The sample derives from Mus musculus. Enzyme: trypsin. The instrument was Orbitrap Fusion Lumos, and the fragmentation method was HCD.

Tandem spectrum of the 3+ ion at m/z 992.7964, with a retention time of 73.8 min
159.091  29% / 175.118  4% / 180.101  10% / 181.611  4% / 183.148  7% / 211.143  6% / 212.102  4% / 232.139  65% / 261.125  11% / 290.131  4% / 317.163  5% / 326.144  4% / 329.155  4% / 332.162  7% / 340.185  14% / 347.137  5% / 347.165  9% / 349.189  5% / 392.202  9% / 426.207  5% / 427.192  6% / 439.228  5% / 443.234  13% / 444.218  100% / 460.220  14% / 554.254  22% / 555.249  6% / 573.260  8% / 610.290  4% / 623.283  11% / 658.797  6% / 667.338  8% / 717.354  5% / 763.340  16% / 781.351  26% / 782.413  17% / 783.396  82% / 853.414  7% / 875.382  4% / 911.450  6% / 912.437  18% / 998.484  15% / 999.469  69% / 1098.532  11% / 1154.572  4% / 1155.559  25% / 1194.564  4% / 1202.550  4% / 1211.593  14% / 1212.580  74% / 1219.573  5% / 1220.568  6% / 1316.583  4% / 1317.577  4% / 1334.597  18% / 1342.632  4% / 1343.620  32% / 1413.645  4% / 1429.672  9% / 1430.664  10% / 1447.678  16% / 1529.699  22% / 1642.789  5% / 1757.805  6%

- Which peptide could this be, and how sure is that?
  LM[Oxidation]AQYGTPNNIDIWMGGVSEPLEPN[Deamidated]GR - 99%

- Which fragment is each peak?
  - 159.091: imm. W
- 175.118: y1
- 183.148: internal-PL-CO
- 211.143: internal-PL
- 212.102: internal-PN
- 232.139: y2
- 261.125: b2
- 326.144: internal-PNN
- 329.155: y3-H2O
- 332.162: b3
- 340.185: internal-EPL
- 347.137: internal-M[Oxidation]AQ
- 347.165: y3
- 392.202: y7++
- 426.207: y4-H2O
- 427.192: y4-NH3
- 439.228: internal-PNNI
- 444.218: y4
- 460.220: b4
- 554.254: internal-PNNID
- 555.249: y5-H2O
- 573.260: y5
- 623.283: b5
- 667.338: internal-PNNIDI
- 717.354: b7-CH4SO
- 763.340: b7-H2O
- 781.351: b7
- 783.396: y7
- 912.437: y8
- 999.469: y9
- 1098.532: y10
- 1155.559: y11
- 1194.564: y12-H2O
- 1202.550: b11-NH3
- 1212.580: y12
- 1219.573: b11
- 1220.568: b11 isotope
- 1316.583: b12-H2O
- 1317.577: b12-NH3
- 1334.597: b12
- 1343.620: y13
- 1429.672: b13-H2O
- 1430.664: b13-NH3
- 1447.678: b13
- 1529.699: y14
- 1642.789: y15
- 1757.805: y16

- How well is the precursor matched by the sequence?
  The error is -4.0 ppm relative to the theoretical m/z of 992.8004.